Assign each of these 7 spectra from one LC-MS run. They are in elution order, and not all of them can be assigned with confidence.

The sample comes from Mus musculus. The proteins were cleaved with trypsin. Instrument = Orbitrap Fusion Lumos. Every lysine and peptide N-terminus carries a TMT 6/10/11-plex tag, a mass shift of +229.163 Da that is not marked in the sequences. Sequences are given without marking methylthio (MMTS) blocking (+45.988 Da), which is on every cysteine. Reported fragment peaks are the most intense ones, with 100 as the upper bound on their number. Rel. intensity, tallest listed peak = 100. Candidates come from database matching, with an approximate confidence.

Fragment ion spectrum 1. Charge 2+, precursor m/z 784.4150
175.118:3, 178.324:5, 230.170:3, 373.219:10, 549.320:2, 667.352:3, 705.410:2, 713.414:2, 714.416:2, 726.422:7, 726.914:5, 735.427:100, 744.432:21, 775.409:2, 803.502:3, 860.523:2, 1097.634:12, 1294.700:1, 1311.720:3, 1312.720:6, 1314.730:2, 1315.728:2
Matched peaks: y1 +R 175.12, y3 +PT 373.22, b3 +SKE 803.50, b4 +G 860.52, y7-98 667.35, b7-98 1097.63, b7-98^2 549.32, precursor-98^2 735.43, precursor-18^2 775.41, intact tag 230.17
Leading candidate: SKEGPGT(+79.97)PTR (strong)
Taxon: Mus musculus

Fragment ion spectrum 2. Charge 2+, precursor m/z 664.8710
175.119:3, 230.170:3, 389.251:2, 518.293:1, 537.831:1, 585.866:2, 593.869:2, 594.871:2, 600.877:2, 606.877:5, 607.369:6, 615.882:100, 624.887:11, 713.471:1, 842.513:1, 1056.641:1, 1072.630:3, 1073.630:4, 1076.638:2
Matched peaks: y1 +R 175.12, y3 +TL 389.25, y4 +E 518.29, b3-98 713.47, b4-98 842.51, b6-98 1056.64, precursor-98^2 615.88, intact tag 230.17
Leading candidate: KGS(+79.97)ETLR (strong)
Taxon: Mus musculus

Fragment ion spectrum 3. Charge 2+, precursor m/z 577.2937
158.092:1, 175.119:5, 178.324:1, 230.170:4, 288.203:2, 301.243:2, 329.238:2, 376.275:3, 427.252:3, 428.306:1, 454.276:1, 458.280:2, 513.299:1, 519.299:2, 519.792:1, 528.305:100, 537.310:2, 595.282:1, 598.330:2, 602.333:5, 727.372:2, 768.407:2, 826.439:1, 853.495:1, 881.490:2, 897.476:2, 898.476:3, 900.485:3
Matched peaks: y1 +R 175.12, y2 +L 288.20, b1 +V 329.24, b2 +E 458.28, b4 +GS 602.33, y1-17 158.09, y4-98 454.28, y6-98 598.33, y7-98 727.37, b6-98 768.41, b7-98 881.49, a1 301.24, precursor-98^2 528.31, intact tag 230.17
Leading candidate: VEGSPS(+79.97)LR (strong)
Taxon: Mus musculus

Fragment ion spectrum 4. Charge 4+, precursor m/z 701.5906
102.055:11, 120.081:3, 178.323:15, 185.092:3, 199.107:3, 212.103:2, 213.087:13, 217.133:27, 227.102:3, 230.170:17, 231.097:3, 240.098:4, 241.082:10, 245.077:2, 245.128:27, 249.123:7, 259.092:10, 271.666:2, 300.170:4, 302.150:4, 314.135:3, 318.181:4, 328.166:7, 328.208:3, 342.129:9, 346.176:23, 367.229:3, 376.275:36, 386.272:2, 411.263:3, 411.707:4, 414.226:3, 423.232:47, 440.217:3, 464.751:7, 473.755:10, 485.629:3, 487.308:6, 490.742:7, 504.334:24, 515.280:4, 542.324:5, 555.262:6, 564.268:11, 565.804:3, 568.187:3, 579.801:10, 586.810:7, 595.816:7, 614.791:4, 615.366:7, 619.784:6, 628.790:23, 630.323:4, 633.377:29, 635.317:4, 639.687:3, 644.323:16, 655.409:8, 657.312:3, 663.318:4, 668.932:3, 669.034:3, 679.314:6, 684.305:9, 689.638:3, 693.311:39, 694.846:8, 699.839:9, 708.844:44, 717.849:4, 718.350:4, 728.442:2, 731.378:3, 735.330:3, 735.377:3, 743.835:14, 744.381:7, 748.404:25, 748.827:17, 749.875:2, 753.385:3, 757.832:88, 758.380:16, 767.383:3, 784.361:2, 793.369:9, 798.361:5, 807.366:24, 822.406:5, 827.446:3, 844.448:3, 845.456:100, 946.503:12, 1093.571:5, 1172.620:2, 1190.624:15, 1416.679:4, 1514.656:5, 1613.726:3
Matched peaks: y1 +K 376.28, y2 +Q 504.33, y3 +E 633.38, y4 +D 748.40, y5 +P 845.46, y5^2 423.23, y6 +T 946.50, y6^2 473.76, y7 +F 1093.57, y8 +P 1190.62, y8^2 595.82, b1 +R 386.27, b4 +S(+79.97)SI 753.39, b8^2 564.27, b9^2 +E 628.79, b10^2 +E 693.31, b11 +E 1514.66, b11^2 757.83, b12 +V 1613.73, b12^2 807.37, y2-17 487.31, y3-18 615.37, y4-17 731.38, y5-18 827.45, y5-18^2 414.23, y6-18^2 464.75, y8-18 1172.62, y8-18^2 586.81, b3-98 542.32, b3-98^2 271.67, b4-98 655.41, b4-18 735.38, b4-98^2 328.21, b5-18 822.41, b5-18^2 411.71, b6-18^2 440.22, b7-18^2 490.74, b8-98^2 515.28, b8-18^2 555.26, b9-98^2 579.80, b9-18^2 619.78, b10-98^2 644.32, b10-18^2 684.31, b11-98 1416.68, b11-98^2 708.84, b11-18^2 748.83, b12-98^2 758.38, b12-18^2 798.36, internal-PD-28 185.09, internal-TP 199.11, internal-PD 213.09, internal-PF-28 217.13, internal-TE 231.10, internal-EE-18 241.08, internal-DE 245.08, internal-PF 245.13, internal-FT 249.12, internal-EE 259.09, internal-TPD 314.14, internal-PFT-18 328.17, internal-PDE 342.13, internal-PFT 346.18, imm(E) 102.06, imm(F) 120.08, intact tag 230.17
Leading candidate: RS(+79.97)SISGTEEEEVPFTPDEQK (moderate) / RSS(+79.97)ISGTEEEEVPFTPDEQK (very weak)

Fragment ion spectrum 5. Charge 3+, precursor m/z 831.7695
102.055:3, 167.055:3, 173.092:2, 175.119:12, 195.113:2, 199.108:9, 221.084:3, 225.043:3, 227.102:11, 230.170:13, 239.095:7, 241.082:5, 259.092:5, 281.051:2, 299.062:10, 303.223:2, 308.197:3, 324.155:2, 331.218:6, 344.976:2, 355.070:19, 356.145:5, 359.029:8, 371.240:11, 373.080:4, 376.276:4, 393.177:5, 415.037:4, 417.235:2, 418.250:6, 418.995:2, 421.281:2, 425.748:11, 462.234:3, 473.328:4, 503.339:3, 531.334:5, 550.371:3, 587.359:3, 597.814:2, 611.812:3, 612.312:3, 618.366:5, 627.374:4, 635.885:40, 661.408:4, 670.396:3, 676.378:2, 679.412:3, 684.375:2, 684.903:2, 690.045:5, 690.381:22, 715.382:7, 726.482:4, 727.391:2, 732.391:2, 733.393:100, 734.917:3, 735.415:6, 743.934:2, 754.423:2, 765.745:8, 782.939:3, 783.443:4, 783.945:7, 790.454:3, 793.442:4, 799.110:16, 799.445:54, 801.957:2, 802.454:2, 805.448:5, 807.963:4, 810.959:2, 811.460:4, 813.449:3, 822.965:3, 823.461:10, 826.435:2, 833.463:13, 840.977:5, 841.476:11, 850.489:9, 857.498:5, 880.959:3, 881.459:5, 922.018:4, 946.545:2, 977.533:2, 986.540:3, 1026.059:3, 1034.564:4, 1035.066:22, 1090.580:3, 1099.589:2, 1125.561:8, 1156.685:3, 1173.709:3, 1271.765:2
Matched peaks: y1 +R 175.12, y3 +PV 371.24, y7 850.49, y7^2 425.75, y10 +PLL 1173.71, y10^2 587.36, y11^2 +P 635.89, y15^2 880.96, b1 +T 331.22, b2 +S 418.25, b3 +I 531.33, b4 +S 618.37, b5 +D 733.39, y7-17 833.46, y7-17^2 417.24, y8-17 946.55, y10-17 1156.69, y11-17^2 627.37, y12-98^2 670.40, y13-98^2 734.92, y14-98^2 783.44, b5-18 715.38, b9-98 1125.56, a1 303.22, a3 503.34, precursor-98^3 799.11, internal-PP 195.11, internal-PE-28 199.11, internal-PE 227.10, internal-PPL 308.20, internal-PPE 324.16, internal-PPLL 421.28, internal-PPREPV 676.38, imm(E) 102.06, intact tag 230.17, y14-98^2 iso1 783.95, y15^2 iso1 881.46
Leading candidate: TSISDPPES(+79.97)PPLLPPREPVR (very strong)
Taxon: Mus musculus

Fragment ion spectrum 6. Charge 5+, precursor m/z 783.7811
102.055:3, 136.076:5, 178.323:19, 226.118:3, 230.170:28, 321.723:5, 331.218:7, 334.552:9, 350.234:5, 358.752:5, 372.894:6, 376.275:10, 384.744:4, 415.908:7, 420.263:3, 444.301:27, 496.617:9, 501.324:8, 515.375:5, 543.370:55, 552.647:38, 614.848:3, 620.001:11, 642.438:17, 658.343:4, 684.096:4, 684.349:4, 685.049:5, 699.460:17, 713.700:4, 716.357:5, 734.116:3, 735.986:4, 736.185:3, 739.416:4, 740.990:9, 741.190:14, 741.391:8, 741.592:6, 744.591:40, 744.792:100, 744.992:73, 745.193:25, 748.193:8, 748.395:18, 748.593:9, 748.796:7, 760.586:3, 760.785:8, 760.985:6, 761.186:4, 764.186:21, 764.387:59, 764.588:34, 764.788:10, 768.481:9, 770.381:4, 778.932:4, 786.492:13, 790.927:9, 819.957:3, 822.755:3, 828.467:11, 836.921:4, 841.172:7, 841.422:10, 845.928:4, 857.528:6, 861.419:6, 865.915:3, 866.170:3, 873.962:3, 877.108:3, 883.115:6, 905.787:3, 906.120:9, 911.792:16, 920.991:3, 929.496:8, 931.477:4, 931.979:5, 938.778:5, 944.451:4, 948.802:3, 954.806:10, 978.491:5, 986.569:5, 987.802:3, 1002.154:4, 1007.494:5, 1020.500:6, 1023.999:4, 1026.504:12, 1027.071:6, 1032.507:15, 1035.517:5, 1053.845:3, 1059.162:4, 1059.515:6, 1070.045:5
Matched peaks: y1 +K 376.28, y4^2 +ALR 358.75, y6^2 +RE 501.32, y6^3 334.55, y7^3 +D 372.89, y8^3 +E 415.91, y10^3 +LE 496.62, y14^2 978.49, b1 +T 331.22, b2 +L 444.30, b3 +V 543.37, b4 +V 642.44, b5 +G 699.46, b6 +S 786.49, b7 +A 857.53, b8 +E 986.57, b13^2 790.93, y8-17^2 614.85, y11-98^2 778.93, y12-98^2 828.47, y14-98^2 929.50, b6-18 768.48, b15-98^2 873.96, b16-98^2 931.48, b18-98^2 1032.51, a3 515.38, precursor-98^5 764.19, imm(E) 102.06, imm(Y) 136.08, intact tag 230.17, precursor-98^5 iso1 764.39, precursor-98^5 iso2 764.59, precursor-98^5 iso3 764.79, b16-98^2 iso1 931.98
Leading candidate: TLVVGSAESYTSRPS(+79.97)DSDVS(+79.97)LEEDREALRK (weak) / TLVVGSAES(+79.97)YTSRPSDSDVS(+79.97)LEEDREALRK (very weak) / TLVVGSAESYTS(+79.97)RPSDSDVS(+79.97)LEEDREALRK (very weak) / TLVVGSAESYT(+79.97)SRPSDSDVS(+79.97)LEEDREALRK (very weak)
Taxon: Mus musculus

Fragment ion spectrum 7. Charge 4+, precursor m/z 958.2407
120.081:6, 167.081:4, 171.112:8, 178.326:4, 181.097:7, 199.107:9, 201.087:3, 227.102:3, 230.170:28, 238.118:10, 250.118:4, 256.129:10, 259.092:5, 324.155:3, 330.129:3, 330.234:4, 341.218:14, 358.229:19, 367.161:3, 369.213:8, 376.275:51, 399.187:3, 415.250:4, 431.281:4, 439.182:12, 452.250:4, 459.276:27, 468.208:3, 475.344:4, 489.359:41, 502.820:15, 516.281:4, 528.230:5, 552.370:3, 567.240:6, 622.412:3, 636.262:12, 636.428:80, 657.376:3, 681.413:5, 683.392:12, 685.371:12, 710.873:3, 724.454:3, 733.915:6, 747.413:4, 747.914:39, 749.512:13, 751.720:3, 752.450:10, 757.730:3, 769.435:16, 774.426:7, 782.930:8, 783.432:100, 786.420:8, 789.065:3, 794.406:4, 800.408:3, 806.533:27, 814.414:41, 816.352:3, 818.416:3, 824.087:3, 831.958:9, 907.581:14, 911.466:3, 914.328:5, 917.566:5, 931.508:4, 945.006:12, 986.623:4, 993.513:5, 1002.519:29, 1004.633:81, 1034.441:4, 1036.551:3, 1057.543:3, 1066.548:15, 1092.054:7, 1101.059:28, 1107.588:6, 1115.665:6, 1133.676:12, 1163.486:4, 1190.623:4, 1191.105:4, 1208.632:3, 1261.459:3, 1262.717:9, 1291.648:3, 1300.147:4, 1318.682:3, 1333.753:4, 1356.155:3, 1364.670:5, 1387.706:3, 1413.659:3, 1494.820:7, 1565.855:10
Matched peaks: y1 +K 376.28, y2 +L 489.36, y3 +F 636.43, y4 +I 749.51, y5 +G 806.53, y6 +T 907.58, y7 +P 1004.63, y7^2 502.82, y8 +E 1133.68, y9 +E 1262.72, y10 +A 1333.75, b1 +Q 358.23, b2 +T 459.28, b4 +PE 685.37, b5 +E 814.41, b6 +P 911.47, b8^2 +PK 683.39, b9 +E 1494.82, b9^2 747.91, b10 +A 1565.86, b10^2 783.43, b11^2 +P 831.96, b13^2 +PE 945.01, b14^2 +D 1002.52, b15^2 +Q 1066.55, b21^2 1413.66, y7-18 986.62, y8-18 1115.67, b10-18^2 774.43, b14-18^2 993.51, b15-18^2 1057.54, b16-98^2 1101.06, b20-98^2 1300.15, b21-98^2 1364.67, a1 330.23, a2 431.28, a4 657.38, a5 786.42, internal-GI 171.11, internal-TP-18 181.10, internal-TP 199.11, internal-EA 201.09, internal-PE 227.10, internal-PTG-18 238.12, internal-PTG 256.13, internal-EE 259.09, internal-EPP 324.16, internal-AEE 330.13, internal-PTGI 369.21, internal-PTAE 399.19, internal-PPED 439.18, internal-PTGIF 516.28, internal-PTAEE 528.23, internal-PPK 552.37, internal-PPEDQ 567.24, internal-EPPK 681.41, internal-PPKEA 752.45, imm(F) 120.08, intact tag 230.17
Leading candidate: QTPEEPPKEAPPEDQS(+79.97)PTAEEPTGIFLK (very strong)
Taxon: Mus musculus